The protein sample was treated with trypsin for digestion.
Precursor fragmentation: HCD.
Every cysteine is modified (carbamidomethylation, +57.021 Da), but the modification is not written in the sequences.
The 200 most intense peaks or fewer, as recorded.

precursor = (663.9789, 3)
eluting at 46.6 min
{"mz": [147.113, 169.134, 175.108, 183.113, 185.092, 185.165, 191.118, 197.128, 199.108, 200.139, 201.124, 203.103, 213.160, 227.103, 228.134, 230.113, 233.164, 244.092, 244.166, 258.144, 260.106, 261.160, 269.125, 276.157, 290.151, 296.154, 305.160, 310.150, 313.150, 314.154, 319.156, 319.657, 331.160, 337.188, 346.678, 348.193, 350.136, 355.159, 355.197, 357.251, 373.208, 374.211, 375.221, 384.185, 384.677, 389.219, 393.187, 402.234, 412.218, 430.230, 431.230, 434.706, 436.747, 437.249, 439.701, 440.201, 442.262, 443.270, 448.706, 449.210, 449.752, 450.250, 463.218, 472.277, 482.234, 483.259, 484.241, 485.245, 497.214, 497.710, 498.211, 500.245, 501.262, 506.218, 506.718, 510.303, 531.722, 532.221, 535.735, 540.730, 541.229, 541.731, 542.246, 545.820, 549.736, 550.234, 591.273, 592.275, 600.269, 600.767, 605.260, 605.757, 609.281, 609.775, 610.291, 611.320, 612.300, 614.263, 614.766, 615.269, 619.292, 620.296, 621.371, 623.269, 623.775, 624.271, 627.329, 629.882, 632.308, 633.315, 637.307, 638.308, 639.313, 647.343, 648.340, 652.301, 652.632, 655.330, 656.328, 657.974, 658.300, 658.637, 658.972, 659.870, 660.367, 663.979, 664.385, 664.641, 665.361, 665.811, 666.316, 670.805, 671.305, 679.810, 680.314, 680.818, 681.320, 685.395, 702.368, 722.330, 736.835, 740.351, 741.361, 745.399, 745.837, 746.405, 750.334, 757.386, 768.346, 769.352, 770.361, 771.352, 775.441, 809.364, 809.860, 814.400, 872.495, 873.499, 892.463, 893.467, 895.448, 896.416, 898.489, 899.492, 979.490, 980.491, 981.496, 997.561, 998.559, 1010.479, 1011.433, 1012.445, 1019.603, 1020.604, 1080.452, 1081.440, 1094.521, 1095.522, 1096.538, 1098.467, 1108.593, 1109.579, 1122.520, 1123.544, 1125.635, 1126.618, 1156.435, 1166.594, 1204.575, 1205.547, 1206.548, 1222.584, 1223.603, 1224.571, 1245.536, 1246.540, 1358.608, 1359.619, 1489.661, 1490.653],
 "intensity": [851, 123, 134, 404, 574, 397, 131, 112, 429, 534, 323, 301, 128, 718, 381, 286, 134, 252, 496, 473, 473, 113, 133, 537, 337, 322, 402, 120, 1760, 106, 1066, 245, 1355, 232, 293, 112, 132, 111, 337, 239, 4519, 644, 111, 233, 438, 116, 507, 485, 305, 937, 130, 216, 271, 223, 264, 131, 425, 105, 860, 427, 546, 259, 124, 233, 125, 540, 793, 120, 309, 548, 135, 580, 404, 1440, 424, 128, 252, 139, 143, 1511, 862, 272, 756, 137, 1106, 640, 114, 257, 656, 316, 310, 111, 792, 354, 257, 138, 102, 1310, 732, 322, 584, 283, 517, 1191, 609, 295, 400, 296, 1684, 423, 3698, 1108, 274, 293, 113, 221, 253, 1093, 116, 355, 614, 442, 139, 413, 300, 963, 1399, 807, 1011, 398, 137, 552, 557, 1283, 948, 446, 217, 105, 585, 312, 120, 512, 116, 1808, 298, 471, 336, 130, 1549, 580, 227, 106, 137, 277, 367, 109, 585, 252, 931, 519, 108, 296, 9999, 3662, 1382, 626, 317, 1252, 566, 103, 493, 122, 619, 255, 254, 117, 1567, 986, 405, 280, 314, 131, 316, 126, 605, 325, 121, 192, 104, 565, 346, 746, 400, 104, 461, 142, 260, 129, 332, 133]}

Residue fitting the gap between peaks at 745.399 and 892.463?
The interval measures 147.064 and matches phenylalanine (F), residue mass 147.068.

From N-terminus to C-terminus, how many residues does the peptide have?
Length: 16 residues.

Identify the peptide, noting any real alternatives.
EVRDHMQDSFLMQPEK
P(correct): 0.99

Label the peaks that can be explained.
mz,ion
147.11,y1
276.16,y2
373.21,y3
501.26,y4
632.31,y5
745.40,y6
892.46,y7
979.49,y8
1094.52,y9
1222.58,y10
745.84,y12++
500.25,b4
637.31,b5
319.16,b5++
768.35,b6
384.68,b6++
896.42,b7
448.71,b7++
1011.43,b8
506.22,b8++
1098.47,b9
549.74,b9++
1245.54,b10
623.27,b10++
1358.61,b11
679.81,b11++
1489.66,b12
809.36,b13++
258.14,y2-H2O
355.20,y3-H2O
483.26,y4-H2O
484.24,y4-NH3
1204.58,y10-H2O
1205.55,y10-NH3
736.84,y12-H2O++
482.23,b4-H2O
619.29,b5-H2O
310.15,b5-H2O++
750.33,b6-H2O
439.70,b7-H2O++
497.21,b8-H2O++
497.71,b8-NH3++
1080.45,b9-H2O
1081.44,b9-NH3
540.73,b9-H2O++
614.26,b10-H2O++
670.81,b11-H2O++
671.31,b11-NH3++
201.12,a2
740.35,a6
657.97,precursor-H2O+++
658.30,precursor-NH3+++
663.98,precursor+++
199.11,int(PE-CO)
227.10,int(PE)
233.16,int(FL-CO)
244.09,int(QD)
260.11,int(MQ)
261.16,int(FL)
348.19,int(SFL)
350.14,int(DSF)
355.16,int(QPE)
463.22,int(DSFL)
319.66,b5++ isotope
374.21,y3 isotope
440.20,b7-H2O++ isotope
449.21,b7++ isotope
485.25,y4-NH3 isotope
498.21,b8-NH3++ isotope
506.72,b8++ isotope
541.23,b9-H2O++ isotope
541.73,b9-H2O++ 2nd isotope
550.23,b9++ isotope
614.77,b10-H2O++ isotope
615.27,b10-H2O++ 2nd isotope
620.30,b5-H2O isotope
623.78,b10++ isotope
624.27,b10++ 2nd isotope
633.32,y5 isotope
638.31,b5 isotope
639.31,b5 2nd isotope
658.64,precursor-NH3+++ isotope
658.97,precursor-NH3+++ 2nd isotope
680.31,b11++ isotope
680.82,b11++ 2nd isotope
681.32,b11++ 3rd isotope
741.36,a6 isotope
746.41,y6 isotope
769.35,b6 isotope
770.36,b6 2nd isotope
809.86,b13++ isotope
893.47,y7 isotope
980.49,y8 isotope
981.50,y8 2nd isotope
1012.45,b8 isotope
1095.52,y9 isotope
1206.55,y10-NH3 isotope
1246.54,b10 isotope
1359.62,b11 isotope
1490.65,b12 isotope
Probable co-eluting peptide: TTQVPVTEDLPK, charge 2, m/z 664.36; its peaks: b2 203.10, y2 244.17, b3 331.16, y3 357.25, b4 430.23, y4 472.28, y6 702.37, y8 898.49, y9 997.56